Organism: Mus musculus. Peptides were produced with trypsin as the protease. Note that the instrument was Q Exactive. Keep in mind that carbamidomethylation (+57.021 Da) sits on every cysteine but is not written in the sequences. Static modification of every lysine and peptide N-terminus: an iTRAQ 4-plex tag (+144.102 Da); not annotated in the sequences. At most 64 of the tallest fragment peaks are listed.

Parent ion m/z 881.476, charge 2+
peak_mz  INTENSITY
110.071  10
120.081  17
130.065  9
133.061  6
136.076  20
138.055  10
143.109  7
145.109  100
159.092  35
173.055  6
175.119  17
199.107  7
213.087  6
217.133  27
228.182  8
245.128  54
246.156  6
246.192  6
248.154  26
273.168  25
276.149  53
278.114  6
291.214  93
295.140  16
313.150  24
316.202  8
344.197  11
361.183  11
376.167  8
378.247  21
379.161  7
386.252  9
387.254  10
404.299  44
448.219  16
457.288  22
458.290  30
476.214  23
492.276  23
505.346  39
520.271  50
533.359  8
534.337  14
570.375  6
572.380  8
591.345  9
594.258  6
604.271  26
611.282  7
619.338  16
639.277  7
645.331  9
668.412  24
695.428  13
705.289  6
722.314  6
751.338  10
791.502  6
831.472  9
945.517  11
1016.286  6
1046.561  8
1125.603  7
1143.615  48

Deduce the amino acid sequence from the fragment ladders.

Precursor m/z = 881.476, charge = 2+, neutral mass = 1760.937 Da.

The y ladder begins at 19.018 (water plus a proton) and is read from the C-terminus:
y1 291.214: +272.196 = K(+144.10)
y2 404.299: +113.085 = L/I
y3 505.346: +101.047 = T
y4 668.412: +163.066 = Y
y5 831.472: +163.060 = Y
y6 945.517: +114.045 = N
y7 1046.561: +101.044 = T
y8 1143.615: +97.054 = P
From the end of the y ladder to the whole peptide (MH+): 618.33 = a gap, left open

b ions: N-terminus first, starting mass one proton (1.007):
b1 276.149: +275.142 = M with the terminal +144.10
b3 520.271: +244.122 = a gap that could be F + P, or L/I + M
b4 619.338: +99.067 = V

What the steps support is M[gap 244.122]VPTNYYTLK; they leave the rest open. Each L may be isoleucine.

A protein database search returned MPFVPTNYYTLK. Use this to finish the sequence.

244.122 Da is PF, whose residues add up to 244.121.
Calculated mass 1760.941 Da; observed 1760.937 Da.

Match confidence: 99%
Matched peaks: imm(F) = 120.08 | imm(Y) = 136.08 | tag ion = 145.11 | PT internal = 199.11 | PF-CO internal = 217.13 | PF internal = 245.13 | a1 = 248.15 | b1 = 276.15 | NY internal = 278.11 | y1 = 291.21 | PTN-H2O internal = 295.14 | PTN internal = 313.15 | PFV internal = 344.20 | TNY internal = 379.16 | y2 = 404.30 | PTNY internal = 476.21 | a3 = 492.28 | y3 = 505.35 | b3 = 520.27 | a4 = 591.35 | b4 = 619.34 | PTNYY internal = 639.28 | y4 = 668.41 | y5 = 831.47 | y6 = 945.52 | y7 = 1046.56 | y8-H2O = 1125.60 | y8 = 1143.62